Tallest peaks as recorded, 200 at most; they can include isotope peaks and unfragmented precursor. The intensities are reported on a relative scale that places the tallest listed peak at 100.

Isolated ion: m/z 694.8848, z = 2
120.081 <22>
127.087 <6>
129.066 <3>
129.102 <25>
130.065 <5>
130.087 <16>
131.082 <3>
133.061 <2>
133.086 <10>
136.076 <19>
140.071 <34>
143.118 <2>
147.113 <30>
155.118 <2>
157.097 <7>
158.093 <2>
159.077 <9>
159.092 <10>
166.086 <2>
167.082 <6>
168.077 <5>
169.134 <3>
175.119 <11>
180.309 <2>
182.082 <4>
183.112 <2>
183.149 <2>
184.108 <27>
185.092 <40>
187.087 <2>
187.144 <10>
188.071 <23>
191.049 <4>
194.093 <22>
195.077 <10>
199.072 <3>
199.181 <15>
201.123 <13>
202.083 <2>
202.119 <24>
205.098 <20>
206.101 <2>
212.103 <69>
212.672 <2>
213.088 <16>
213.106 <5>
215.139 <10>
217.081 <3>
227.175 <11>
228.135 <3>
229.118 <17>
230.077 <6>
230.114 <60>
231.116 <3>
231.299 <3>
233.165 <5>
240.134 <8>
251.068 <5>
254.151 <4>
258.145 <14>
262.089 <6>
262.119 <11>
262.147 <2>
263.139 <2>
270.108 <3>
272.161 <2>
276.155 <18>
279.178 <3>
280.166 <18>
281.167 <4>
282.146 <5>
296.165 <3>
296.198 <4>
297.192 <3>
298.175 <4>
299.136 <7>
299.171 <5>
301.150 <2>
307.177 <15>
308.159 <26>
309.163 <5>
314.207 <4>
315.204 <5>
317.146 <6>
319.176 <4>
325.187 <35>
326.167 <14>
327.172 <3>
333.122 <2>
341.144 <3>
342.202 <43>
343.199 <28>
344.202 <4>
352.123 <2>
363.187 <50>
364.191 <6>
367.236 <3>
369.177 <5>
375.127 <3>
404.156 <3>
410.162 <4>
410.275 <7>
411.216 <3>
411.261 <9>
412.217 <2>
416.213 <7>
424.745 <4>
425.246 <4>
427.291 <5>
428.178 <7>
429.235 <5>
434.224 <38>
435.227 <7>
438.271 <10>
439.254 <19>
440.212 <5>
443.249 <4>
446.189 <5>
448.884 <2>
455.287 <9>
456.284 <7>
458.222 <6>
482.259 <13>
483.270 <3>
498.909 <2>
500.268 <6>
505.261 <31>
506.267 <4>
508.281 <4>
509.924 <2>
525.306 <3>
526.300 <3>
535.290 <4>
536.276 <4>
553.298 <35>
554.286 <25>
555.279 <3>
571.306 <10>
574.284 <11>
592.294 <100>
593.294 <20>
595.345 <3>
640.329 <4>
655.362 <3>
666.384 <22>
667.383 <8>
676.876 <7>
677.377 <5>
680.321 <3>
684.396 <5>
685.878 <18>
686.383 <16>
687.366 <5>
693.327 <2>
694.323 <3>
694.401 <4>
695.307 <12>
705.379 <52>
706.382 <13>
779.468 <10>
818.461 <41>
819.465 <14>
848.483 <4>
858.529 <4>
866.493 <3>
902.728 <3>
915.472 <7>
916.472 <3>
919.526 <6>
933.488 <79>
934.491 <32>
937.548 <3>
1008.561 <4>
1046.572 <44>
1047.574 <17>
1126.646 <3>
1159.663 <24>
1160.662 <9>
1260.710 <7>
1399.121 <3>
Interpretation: QTLLDLISAASEK
Conf.: confident
Mods: none | Molecular formula: C60H105N15O22 | Calculated monoisotopic mass: 1387.7559 Da | Share of listed intensity explained: 66% | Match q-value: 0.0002 | From protein: RNA helicase (PTSG_06940, F2UF88) | Residues: 463-475 | Protein's organism: Salpingoeca rosetta | Precursor neutral mass: 1387.755 Da | Residues whose order the peaks leave open: none
Assigned peaks: 129.102 y1-H2O, 130.087 y1-NH3, 131.082 internal SA-CO, 147.113 y1, 159.077 internal SA, 183.112 internal IS-H2O, 187.144 internal TL-CO, 199.072 internal SE-H2O, 199.181 internal LL-CO, 201.123 internal IS, 202.119 a2, 212.103 b2-H2O, 213.088 b2-NH3, 213.106 b2-H2O 13C, 215.139 internal TL, 217.081 internal SE, 227.175 internal LL, 229.118 internal LD, 230.114 b2, 231.116 b2 13C, 254.151 internal ISA-H2O, 258.145 y2-H2O, 272.161 internal ISA, 276.155 y2, 296.198 internal LIS-H2O, 314.207 internal LIS, 315.204 a3, 317.146 internal SAAS, 325.187 b3-H2O, 342.202 internal LLD, 343.199 b3, 344.202 b3 13C, 363.187 y3, 364.191 y3 13C, 416.213 y4-H2O, 429.235 internal DLIS, 434.224 y4, 435.227 y4 13C, 438.271 b4-H2O, 439.254 b4-NH3, 443.249 internal TLLD, 455.287 internal LLDL, 456.284 b4, 505.261 y5, 506.267 y5 13C, 553.298 b5-H2O, 554.286 b5-NH3, 571.306 b5, 574.284 y6-H2O, 592.294 y6, 593.294 y6 13C, 666.384 b6-H2O, 667.383 b6-H2O 13C, 684.396 b6, 685.878 p-H2O^2, 686.383 p-H2O^2 13C, 687.366 y7-H2O, 705.379 y7, 706.382 y7 13C, 779.468 b7-H2O, 818.461 y8, 819.465 y8 13C, 866.493 b8-H2O, 915.472 y9-H2O, 916.472 y9-H2O 13C, 933.488 y9, 934.491 y9 13C, 1046.572 y10, 1047.574 y10 13C, 1159.663 y11, 1160.662 y11 13C, 1260.710 y12

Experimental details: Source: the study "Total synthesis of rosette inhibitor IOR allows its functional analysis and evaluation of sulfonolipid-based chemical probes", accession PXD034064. The protease used was trypsin.